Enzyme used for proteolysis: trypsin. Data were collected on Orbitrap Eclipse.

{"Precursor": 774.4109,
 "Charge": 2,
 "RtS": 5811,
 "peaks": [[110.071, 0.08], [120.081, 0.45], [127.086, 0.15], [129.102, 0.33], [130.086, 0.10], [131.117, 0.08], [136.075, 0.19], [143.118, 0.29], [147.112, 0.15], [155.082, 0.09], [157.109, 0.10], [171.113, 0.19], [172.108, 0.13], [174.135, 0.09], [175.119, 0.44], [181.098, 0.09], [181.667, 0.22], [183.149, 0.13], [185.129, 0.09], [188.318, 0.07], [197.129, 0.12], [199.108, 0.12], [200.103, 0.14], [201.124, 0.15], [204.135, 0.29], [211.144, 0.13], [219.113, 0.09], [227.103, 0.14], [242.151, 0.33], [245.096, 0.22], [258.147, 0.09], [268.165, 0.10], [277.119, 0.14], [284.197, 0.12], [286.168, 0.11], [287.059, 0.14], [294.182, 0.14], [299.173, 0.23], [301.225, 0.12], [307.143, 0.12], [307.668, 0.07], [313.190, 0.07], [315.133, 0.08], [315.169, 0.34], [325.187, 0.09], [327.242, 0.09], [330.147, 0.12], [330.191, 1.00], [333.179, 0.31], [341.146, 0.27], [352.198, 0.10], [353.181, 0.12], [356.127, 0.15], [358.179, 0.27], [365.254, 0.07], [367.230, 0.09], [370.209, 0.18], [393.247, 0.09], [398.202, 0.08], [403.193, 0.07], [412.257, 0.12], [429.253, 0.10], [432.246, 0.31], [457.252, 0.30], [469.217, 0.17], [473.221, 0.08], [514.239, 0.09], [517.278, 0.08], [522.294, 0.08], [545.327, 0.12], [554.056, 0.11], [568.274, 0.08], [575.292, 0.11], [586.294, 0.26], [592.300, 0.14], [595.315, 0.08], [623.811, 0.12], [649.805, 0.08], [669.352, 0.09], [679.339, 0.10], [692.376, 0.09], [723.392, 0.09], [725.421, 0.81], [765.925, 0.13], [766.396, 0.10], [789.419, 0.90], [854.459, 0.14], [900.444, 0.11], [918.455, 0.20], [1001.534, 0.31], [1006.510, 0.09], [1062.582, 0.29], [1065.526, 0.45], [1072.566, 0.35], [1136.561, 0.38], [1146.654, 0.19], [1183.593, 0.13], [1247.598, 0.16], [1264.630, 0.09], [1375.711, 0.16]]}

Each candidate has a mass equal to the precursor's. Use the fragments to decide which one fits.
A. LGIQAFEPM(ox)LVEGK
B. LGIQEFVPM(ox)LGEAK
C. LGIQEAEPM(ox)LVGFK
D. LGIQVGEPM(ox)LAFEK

A
In terms of matched b and y ions, the counts are 14 for A, 6 for B, 7 for C and 6 for D.

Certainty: 0.99
Peak annotations:
ion	m/z
immonium F	120.081
y1-H2O	129.102
y1-NH3	130.086
a2	143.118
y1	147.112
b2	171.113
y2	204.135
b3	284.197
int. GIQ	299.173
int. IQA	313.190
y3-H2O	315.169
y3	333.179
int. PM(ox)L	358.179
int. GIQA	370.209
b4	412.257
y4	432.246
int. PM(ox)LV	457.252
y5	545.327
int. PM(ox)LVE	586.294
y11-H2O++	623.811
y6	692.376
y7-CH4SO	725.421
y7	789.419
y8-CH4SO	854.459
y8-H2O	900.444
y8	918.455
y9-CH4SO	1001.534
y9	1065.526
y10-CH4SO	1072.566
y10	1136.561
y11-NH3	1247.598
y11	1264.630